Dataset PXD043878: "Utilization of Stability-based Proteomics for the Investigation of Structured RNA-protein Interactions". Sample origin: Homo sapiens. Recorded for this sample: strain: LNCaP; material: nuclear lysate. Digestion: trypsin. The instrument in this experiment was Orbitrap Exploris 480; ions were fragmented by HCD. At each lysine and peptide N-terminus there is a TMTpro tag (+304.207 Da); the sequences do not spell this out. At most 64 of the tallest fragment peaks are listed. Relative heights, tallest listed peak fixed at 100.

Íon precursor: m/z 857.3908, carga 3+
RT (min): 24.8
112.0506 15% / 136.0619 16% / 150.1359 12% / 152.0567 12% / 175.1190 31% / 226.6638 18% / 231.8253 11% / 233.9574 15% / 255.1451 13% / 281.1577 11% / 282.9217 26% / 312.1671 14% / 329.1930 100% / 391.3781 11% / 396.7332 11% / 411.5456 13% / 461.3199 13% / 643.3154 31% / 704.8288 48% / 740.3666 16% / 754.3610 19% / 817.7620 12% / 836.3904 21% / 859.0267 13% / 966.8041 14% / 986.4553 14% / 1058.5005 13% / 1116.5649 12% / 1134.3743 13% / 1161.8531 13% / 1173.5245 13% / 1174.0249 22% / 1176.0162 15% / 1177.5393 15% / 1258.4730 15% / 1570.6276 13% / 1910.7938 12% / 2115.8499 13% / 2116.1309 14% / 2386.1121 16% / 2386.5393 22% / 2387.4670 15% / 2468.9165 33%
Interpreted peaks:
- 175.1190: y1 +R
- 329.1930: y3 +GP
- 643.3154: y6 +AQD
- 704.8288: b10++
- 754.3610: b11++ +V
- 255.1451: y2-NH3
- 312.1671: y3-NH3
Sequence: SSRLEEDDGDVAM[Oxidation]SDAQDGPR
Estimated confidence: 0.90
Alternative assignments: none found
Modifications: oxidation on M13 | Chemical formula: C95[13C]7H165N29[15N]2O44S | Precursor mass error: -0.7 ppm | Backbone bonds with an ion: 5 of 20 | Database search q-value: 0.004 | Source protein: Nuclear RNA export factor 1 (NXF1, Q9UBU9) | Protein positions: 49-69 | Species: Homo sapiens | Precursor neutral mass: 2569.151 Da | Residues the ladder does not order: S1-D10, A12-D15, A16-D18, G19-P20